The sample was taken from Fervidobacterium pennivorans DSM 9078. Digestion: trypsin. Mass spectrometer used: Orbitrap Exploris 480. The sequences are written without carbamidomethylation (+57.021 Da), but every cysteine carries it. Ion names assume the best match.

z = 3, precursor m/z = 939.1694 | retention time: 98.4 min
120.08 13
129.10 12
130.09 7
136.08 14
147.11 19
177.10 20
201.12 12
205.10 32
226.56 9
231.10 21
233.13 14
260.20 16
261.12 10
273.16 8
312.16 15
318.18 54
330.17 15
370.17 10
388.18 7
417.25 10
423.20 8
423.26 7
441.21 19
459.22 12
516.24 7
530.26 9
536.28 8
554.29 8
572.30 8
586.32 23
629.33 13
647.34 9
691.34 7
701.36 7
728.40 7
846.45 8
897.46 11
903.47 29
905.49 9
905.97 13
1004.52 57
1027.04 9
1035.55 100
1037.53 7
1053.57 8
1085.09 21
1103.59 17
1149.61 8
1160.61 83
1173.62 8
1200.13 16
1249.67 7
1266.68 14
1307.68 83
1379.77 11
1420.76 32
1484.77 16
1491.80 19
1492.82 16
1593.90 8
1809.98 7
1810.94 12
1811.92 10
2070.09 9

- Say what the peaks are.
  120.08 immonium F
129.10 y1-H2O
130.09 y1-NH3
136.08 immonium Y
147.11 y1
177.10 a2
201.12 internal VT
205.10 b2
231.10 internal TE
233.13 internal PY-CO
260.20 y2
261.12 internal PY
312.16 internal PVD
318.18 b3
330.17 internal VTE
417.25 b4
423.26 y3
586.32 y4
629.33 b6-H2O
647.34 b6
701.36 y5
728.40 b7-H2O
897.46 y7
905.49 y15(2+)
1027.04 y17-NH3(2+)
1035.55 y17(2+)
1053.57 y8
1085.09 y18(2+)
1149.61 y19(2+)
1200.13 y20(2+)
1249.67 y21(2+)
1266.68 y10
1379.77 y11
1593.90 y13
1809.98 y15
2070.09 y17

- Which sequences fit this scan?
  GFIVTEVPYSETLLNVRPVDYYIK
Reliability: very high